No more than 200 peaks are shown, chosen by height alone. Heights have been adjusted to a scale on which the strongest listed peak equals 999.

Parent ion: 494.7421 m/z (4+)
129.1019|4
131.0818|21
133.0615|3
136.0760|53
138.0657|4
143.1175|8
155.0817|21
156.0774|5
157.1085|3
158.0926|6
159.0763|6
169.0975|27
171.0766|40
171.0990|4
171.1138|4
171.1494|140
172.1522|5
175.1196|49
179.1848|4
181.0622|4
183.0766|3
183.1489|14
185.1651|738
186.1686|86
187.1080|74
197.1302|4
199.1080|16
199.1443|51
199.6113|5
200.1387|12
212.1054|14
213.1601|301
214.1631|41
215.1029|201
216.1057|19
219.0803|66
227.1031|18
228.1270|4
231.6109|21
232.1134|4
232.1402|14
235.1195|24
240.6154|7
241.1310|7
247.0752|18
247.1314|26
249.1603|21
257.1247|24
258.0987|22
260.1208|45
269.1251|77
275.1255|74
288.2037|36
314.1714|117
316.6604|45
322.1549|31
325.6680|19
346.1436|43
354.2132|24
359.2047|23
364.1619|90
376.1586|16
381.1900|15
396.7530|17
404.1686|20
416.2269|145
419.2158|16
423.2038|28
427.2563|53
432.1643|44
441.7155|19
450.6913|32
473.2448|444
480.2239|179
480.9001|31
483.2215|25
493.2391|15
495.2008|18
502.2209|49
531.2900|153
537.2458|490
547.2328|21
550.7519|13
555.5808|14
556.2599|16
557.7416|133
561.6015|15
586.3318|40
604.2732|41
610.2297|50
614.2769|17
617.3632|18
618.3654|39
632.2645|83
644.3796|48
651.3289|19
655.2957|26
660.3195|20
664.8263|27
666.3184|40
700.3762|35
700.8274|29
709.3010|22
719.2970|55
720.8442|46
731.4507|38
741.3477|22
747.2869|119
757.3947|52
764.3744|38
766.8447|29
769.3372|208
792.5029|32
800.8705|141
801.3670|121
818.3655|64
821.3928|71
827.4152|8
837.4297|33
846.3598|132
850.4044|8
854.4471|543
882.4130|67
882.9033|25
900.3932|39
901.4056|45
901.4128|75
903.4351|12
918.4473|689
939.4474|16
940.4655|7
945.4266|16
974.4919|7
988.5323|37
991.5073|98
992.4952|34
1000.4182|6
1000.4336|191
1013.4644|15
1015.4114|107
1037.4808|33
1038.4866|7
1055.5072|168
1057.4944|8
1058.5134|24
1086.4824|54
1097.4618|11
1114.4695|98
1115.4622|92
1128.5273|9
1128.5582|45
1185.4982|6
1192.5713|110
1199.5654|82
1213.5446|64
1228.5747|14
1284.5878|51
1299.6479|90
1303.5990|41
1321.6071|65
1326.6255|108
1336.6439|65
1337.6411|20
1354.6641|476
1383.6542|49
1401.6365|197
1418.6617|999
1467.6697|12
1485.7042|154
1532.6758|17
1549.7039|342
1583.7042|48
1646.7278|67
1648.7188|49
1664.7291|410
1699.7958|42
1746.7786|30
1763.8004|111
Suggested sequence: LVVDMPEHHPGNLGGTM[Oxidation]R, probability 99%
Modifications: oxidation on M17
Formula: C83H134N26O26S2
Monoisotopic mass: 1974.9404 Da
Backbone bonds with an ion: 16 of 17
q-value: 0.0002
Taxon: Trichoplusia ni
Precursor neutral mass: 1974.939 Da
Identified fragments:
m/z 131.0818: internal GT-CO
m/z 143.1175: internal LG-CO
m/z 155.0817: internal PG
m/z 157.1085: y1-H2O+
m/z 158.0926: y1-NH3+
m/z 159.0763: internal GT
m/z 171.1138: internal LG
m/z 171.1494: internal VV-CO
m/z 172.1522: internal VV-CO isotope
m/z 175.1196: y1+
m/z 185.1651: a2+
m/z 186.1686: a2+ isotope
m/z 187.1080: internal VD-CO
m/z 199.1080: internal PE-CO
m/z 199.1443: internal VV
m/z 212.1054: y3++
m/z 213.1601: b2+
m/z 214.1631: b2+ isotope
m/z 215.1029: internal VD
m/z 216.1057: internal VD isotope
m/z 219.0803: internal DM-CO
m/z 227.1031: internal PE
m/z 231.6109: y4-H2O++
m/z 232.1134: y4-H2O++ isotope
m/z 235.1195: internal HP
m/z 240.6154: y4++
m/z 247.0752: internal DM
m/z 247.1314: internal HH-CO
m/z 260.1208: y5-H2O++
m/z 269.1251: y5++
m/z 275.1255: internal HH
m/z 314.1714: internal VVD
m/z 316.6604: y6-H2O++
m/z 322.1549: y2+
m/z 325.6680: y6++
m/z 346.1436: internal VDM
m/z 359.2047: y3-CH4SO+
m/z 364.1619: internal PEH
m/z 404.1686: internal EHH
m/z 416.2269: y4-CH4SO+
m/z 423.2038: y3+
m/z 427.2563: b4+
m/z 473.2448: y5-CH4SO+
m/z 480.2239: y4+
m/z 495.2008: internal MPEH
m/z 537.2458: y5+
m/z 555.5808: y15+++
m/z 586.3318: y6-CH4SO+
m/z 655.2957: internal PEHHPG
m/z 700.3762: y7-CH4SO+
m/z 700.8274: y13-H2O++
m/z 757.3947: y8-CH4SO+
m/z 764.3744: y7+
m/z 766.8447: y14-NH3++
m/z 821.3928: y8+
m/z 854.4471: y9-CH4SO+
m/z 903.4351: b8-H2O+
m/z 918.4473: y9+
m/z 991.5073: y10-CH4SO+
m/z 1055.5072: y10+
m/z 1058.5134: b9+
m/z 1192.5713: y11+
m/z 1303.5990: y12-H2O+
m/z 1321.6071: y12+
m/z 1326.6255: b12+
m/z 1354.6641: y13-CH4SO+
m/z 1401.6365: y13-NH3+
m/z 1418.6617: y13+
m/z 1485.7042: y14-CH4SO+
m/z 1532.6758: y14-NH3+
m/z 1549.7039: y14+
m/z 1646.7278: y15-H2O+
m/z 1664.7291: y15+
m/z 1699.7958: y16-CH4SO+
m/z 1746.7786: y16-NH3+
m/z 1763.8004: y16+

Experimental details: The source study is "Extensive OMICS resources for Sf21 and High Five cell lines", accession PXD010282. The study's record names Spodoptera frugiperda and Trichoplusia ni. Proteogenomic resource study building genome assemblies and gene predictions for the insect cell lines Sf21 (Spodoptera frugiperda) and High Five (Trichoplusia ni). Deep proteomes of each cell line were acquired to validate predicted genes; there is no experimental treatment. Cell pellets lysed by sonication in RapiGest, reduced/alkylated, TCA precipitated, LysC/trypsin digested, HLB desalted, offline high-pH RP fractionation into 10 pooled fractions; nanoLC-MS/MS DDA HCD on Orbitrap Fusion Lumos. Conditions of this sample: strain: High Five; material: cells; extract: tryptic peptides, high pH reversed-phase prefractionated; method: MaxQuant Andromeda peak list, HCD FTMS. Protein digestion was performed with trypsin. Peaks come from MaxQuant's processed lists, in which most multiply charged fragments are given as 1+.